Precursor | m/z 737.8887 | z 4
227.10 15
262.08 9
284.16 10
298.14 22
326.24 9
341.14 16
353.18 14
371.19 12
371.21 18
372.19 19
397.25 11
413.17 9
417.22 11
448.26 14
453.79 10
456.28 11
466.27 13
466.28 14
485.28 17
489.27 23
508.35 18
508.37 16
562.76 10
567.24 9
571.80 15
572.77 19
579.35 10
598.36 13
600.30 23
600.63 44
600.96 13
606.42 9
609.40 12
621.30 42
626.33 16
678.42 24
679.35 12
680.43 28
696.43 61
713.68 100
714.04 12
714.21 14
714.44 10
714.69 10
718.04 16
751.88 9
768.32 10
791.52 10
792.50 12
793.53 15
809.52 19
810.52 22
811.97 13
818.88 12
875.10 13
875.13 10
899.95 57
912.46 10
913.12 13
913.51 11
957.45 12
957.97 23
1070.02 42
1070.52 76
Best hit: VLLPSVSIPQDPEAFLVC(cam)EVQHPSGTK picked at isotope +1
ID confidence: highly likely
Mods: carbamidomethylation on C18
Molecular formula: C132H211N33O41S
Theoretical neutral mass: 2946.5161 Da
Intensity explained: 56%
Order taken from the database: V1-L2, P4-V6, P9-Q10, P12-L16, V17-Q21, P23-K27
Explained peaks: int. PSV (284.16), int. PEA (298.14), b3+ (326.24), int. PQD (341.14), int. PSVS (371.19), int. DPEA (413.17), y5+ (489.27), y10-H2O++ (562.76), y16+++ (600.30), y16+++ isotope (600.63), b6+ (609.40), y11++ (621.30), y6+ (626.33), b7-H2O+ (678.42), b7+ (696.43), y19+++ (713.68), b8-H2O+ (791.52), b8+ (809.52), b8+ isotope (810.52), y16++ (899.95), y25+++ (912.46), y17++ (957.45), y19++ (1070.02), y19++ isotope (1070.52)

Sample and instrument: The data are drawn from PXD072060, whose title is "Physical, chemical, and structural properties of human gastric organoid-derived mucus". Species in the dataset: Homo sapiens and Sus scrofa domesticus. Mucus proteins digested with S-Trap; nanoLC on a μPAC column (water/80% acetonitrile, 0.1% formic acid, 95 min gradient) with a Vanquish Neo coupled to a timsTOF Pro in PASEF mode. Protease for the digest: trypsin. The mass spectrometer used for acquisition was Bruker Daltonics timsTOF series.